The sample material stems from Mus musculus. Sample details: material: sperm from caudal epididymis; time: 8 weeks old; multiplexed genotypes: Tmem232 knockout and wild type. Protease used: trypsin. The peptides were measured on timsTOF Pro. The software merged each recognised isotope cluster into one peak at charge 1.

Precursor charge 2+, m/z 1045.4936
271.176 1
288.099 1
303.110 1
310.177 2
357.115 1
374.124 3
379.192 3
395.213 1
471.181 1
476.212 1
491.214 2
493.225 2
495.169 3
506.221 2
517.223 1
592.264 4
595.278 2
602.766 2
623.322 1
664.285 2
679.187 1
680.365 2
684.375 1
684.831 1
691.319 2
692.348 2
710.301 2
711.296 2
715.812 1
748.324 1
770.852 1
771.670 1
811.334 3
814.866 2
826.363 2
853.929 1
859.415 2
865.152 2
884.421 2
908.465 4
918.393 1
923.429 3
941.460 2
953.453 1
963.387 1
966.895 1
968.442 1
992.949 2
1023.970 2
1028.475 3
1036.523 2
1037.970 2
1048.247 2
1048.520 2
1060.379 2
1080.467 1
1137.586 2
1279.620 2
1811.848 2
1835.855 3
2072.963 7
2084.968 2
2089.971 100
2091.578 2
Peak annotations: 2089.971: parent, 908.465: y7, 811.334: b7, 379.192: b3, 595.278: b5, 710.301: b6, 310.177: y2, 680.365: y5, 1279.620: y10, 491.214: b4-NH3
Match: SKYESDTLEEDLEQLYK
Confidence: 90%
Modified residues: none
Chemical formula: C91H140N20O36
Calculated monoisotopic mass: 2088.9739 Da
Precursor mass error: -0.6 ppm
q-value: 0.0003
Protein match: Angiotensin-converting enzyme-like protein Ace3 (Ace3, D0G895)
Residues: 216-232
Observed mass: 2088.973 Da